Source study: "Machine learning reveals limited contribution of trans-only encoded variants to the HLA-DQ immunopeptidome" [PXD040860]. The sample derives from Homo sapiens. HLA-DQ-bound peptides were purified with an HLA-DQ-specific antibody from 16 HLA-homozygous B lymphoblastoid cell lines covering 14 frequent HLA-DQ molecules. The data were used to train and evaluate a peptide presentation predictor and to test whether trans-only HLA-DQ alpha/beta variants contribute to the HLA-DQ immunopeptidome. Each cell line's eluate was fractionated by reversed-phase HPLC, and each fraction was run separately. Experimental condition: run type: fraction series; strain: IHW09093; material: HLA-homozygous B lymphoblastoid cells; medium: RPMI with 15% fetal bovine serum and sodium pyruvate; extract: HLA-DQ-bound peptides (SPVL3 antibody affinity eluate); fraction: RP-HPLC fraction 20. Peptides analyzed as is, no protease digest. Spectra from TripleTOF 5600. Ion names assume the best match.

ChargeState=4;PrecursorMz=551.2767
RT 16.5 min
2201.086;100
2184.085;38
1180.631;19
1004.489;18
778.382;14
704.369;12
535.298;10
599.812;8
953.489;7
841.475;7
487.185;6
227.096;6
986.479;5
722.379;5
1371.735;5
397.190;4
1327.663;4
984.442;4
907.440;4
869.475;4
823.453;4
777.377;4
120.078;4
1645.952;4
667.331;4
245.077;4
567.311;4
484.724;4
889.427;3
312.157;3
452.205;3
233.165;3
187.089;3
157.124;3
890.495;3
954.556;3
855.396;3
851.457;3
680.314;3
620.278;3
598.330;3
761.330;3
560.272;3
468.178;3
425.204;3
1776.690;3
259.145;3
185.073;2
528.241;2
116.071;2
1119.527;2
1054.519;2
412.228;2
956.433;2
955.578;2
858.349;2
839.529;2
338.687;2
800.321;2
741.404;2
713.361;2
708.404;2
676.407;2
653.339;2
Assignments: y4 = 535.298 | y6 = 778.382 | y7 = 907.440 | y8 = 1004.489 | y9 = 1119.527 | y9++ = 560.272 | y11++ = 667.331 | y16+++ = 653.339 | b2 = 245.077 | b6 = 722.379 | b7 = 869.475 | b10++ = 599.812 | y4-H2O++ = 259.145 | y6-NH3 = 761.330 | y7-H2O = 889.427 | y8-H2O = 986.479 | b5-H2O = 567.311 | b6-H2O = 704.369 | b7-H2O = 851.457 | b10-H2O = 1180.631 | a7 = 841.475 | immonium F = 120.078
ID: EDLKVHFLTDPENEMKEK
Est. probability: 90%
Monoisotopic mass: 2201.0674 Da | Mass error: +4.7 ppm | Matched intensity: 35% | Neutral mass: 2201.078 Da